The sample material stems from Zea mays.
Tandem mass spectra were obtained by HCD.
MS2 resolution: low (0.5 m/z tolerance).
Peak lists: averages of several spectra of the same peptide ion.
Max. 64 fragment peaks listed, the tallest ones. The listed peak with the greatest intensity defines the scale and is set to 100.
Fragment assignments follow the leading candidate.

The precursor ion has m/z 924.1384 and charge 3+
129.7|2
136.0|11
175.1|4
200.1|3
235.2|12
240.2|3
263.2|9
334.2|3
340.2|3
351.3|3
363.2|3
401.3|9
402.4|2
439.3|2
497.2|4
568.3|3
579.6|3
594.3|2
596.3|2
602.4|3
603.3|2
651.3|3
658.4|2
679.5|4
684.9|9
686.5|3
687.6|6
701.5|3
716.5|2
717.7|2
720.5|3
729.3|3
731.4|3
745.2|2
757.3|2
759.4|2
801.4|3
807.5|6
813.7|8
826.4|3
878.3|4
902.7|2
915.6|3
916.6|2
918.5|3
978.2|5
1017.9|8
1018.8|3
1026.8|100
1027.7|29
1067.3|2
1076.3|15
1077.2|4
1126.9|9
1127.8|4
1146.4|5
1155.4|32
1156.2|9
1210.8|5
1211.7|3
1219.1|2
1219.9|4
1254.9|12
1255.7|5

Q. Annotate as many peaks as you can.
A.
175.1 → y1 +R
401.3 → y3 +LI
716.5 → y6 +SLD
902.7 → y8 +GE
687.6 → y12²⁺
745.2 → y13²⁺ +D
813.7 → y14²⁺ +H
978.2 → y17²⁺ +SLE
1026.8 → y18²⁺ +P
684.9 → y18³⁺
1076.3 → y19²⁺ +V
1126.9 → y20²⁺ +T
1155.4 → y21²⁺ +G
1219.1 → y22²⁺ +Q
1254.9 → y23²⁺ +A
263.2 → b2 +VY
334.2 → b3 +A
602.4 → b6-H2O
235.2 → a2
1017.9 → y18-H2O²⁺ or y18-NH3²⁺
136.0 → immonium Y
402.4 → y3 13C

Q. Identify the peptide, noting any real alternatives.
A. VYAQGTVPSLEHDSEVRGESLDLIR (high)

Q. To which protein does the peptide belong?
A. Protein IN2-1 (IN2-1, P49248), residues 78 to 102.

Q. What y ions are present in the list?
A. y1, y3, y6, y8, y12, y13, y14, y17, y18, y19, y20, y21, y22 and y23.

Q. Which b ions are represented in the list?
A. b2 and b3.

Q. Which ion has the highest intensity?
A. The ion y18²⁺ gives the peak at m/z 1026.8; it corresponds to the last 18 residues (PSLEHDSEVRGESLDLIR), charge 2+.